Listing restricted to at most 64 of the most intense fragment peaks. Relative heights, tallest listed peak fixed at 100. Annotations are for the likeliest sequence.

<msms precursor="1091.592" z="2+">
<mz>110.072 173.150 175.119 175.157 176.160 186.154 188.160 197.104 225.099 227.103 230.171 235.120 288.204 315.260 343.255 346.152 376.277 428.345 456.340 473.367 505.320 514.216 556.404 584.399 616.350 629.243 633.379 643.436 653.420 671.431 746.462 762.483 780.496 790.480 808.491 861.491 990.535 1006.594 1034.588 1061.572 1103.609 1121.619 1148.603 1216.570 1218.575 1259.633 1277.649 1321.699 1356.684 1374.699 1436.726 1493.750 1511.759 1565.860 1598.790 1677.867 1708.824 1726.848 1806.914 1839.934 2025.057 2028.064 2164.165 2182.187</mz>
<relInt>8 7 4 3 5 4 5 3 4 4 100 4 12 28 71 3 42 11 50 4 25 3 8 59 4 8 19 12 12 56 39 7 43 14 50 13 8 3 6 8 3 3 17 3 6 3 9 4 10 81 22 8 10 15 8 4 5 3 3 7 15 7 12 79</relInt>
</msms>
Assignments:
y1 +K(tmt)	376.277
y2 +E	505.320
y3 +Q	633.379
y4 +L	746.462
y5 +D	861.491
y6 +E	990.535
y7 +A	1061.572
y8 +S	1148.603
y9 +E	1277.649
y10 +P	1374.699
y11 +H	1511.759
y12 +S	1598.790
y13 +Q	1726.848
y14 +I	1839.934
b1 +(tmt)-L	343.255
b2 +I	456.340
b3 +Q	584.399
b4 +S	671.431
b5 +H	808.491
b7 +PE	1034.588
b8 +S	1121.619
b10 +AE	1321.699
b11 +D	1436.726
b13 +LQ	1677.867
b14 +E	1806.914
y3-NH3	616.350
y9-H2O	1259.633
y10-H2O	1356.684
y11-H2O	1493.750
b4-H2O	653.420
b5-H2O	790.480
b8-H2O	1103.609
a1	315.260
a2	428.345
a3	556.404
a4	643.436
a5	780.496
a7	1006.594
prec	2182.187
SH-CO internal	197.104
SH internal	225.099
PE internal	227.103
HP internal	235.120
PESAE internal	514.216
PESAED internal	629.243
H immonium	110.072
tag ion	230.171
Best hit: (tmt)-LIQSHPESAEDLQEK(tmt)
Est. probability: 0.99
Mods: a TMT 6/10/11-plex tag on the N-terminus and a TMT 6/10/11-plex tag on K15
Chemical formula: C89[13C]8H158N22[15N]2O32
Calculated mass: 2181.1683 Da
Share of listed intensity explained: 89%
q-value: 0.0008
Source protein: Spectrin alpha chain, non-erythrocytic 1 (SPTAN1, Q13813)
Location: 1299-1313
Precursor neutral mass: 2181.169 Da

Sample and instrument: The biological source of the sample is Homo sapiens. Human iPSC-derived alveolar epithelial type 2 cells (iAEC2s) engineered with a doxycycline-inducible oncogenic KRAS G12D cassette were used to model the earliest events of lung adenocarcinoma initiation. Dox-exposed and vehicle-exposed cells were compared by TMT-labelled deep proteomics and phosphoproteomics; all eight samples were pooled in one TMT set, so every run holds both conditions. The sample: strain: iPSC line with NKX2-1 GFP and SFTPC tdTomato reporters; material: iPSC-derived alveolar epithelial type 2 cells; genotype: doxycycline-inducible KRAS G12D in AAVS1; extract: whole proteome; tmt mix: doxycycline vs vehicle. The proteins were cleaved with trypsin. Instrument used: Q Exactive HF-X. Multiply charged fragments may be listed at their singly charged m/z, since the data were charge-deconvoluted.